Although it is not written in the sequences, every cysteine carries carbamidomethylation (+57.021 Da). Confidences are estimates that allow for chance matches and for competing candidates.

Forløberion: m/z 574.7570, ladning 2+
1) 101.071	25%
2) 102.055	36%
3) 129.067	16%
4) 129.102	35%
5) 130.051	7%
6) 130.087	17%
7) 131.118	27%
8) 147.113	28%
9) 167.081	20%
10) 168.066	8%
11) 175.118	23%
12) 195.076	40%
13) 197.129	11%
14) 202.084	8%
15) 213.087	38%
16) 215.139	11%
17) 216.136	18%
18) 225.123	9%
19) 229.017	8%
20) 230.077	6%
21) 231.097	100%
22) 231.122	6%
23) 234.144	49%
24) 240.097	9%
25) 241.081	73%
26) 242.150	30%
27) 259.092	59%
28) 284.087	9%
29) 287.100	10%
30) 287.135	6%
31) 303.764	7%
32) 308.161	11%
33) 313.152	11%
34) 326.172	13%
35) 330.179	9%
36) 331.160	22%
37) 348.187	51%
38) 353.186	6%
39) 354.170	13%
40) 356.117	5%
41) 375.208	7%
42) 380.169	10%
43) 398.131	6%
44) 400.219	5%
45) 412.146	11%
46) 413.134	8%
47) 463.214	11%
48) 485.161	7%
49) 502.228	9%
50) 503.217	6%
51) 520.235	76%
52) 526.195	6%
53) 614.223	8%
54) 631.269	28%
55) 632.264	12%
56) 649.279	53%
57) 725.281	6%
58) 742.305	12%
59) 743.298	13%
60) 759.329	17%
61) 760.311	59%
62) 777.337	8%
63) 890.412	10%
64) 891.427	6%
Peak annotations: 147.113 (y1 +K); 234.144 (y2 +S); 348.187 (y3 +N); 463.214 (y4 +D); 520.235 (y5 +G); 649.279 (y6 +E); 777.337 (y7 +Q); 890.412 (y8 +L); 259.092 (b2 +EE); 129.102 (y1-H2O); 130.087 (y1-NH3); 216.136 (y2-H2O); 330.179 (y3-H2O); 331.160 (y3-NH3); 502.228 (y5-H2O); 631.269 (y6-H2O); 759.329 (y7-H2O); 760.311 (y7-NH3); 380.169 (y7-H2O(2+)); 241.081 (b2-H2O); 102.055 (a1); 231.097 (a2); 202.084 (int. NS); 230.077 (int. DN); 242.150 (int. LQ); 287.100 (int. GDN); 101.071 (imm Q)
Potential peptides:
#1 EELQEGDNSK, confident, 99%
Monoisotopic mass: 1147.4993 Da | Precursor mass error: +0.1 ppm | Bonds covered: 8 of 9 | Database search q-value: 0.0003 | From protein: Neuroligin (Nlg2, Q6NR70) | Protein positions: 1006-1015 | Measured neutral mass: 1147.499 Da | Order not fixed by the main ion series: none

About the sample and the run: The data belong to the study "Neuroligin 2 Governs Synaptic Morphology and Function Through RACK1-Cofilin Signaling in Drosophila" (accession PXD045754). The specimen is from Drosophila melanogaster. Recorded for this sample: extract: affinity pull-down. Proteins were proteolysed with trypsin. The mass spectrometer used was Q Exactive, with HCD as the fragmentation method.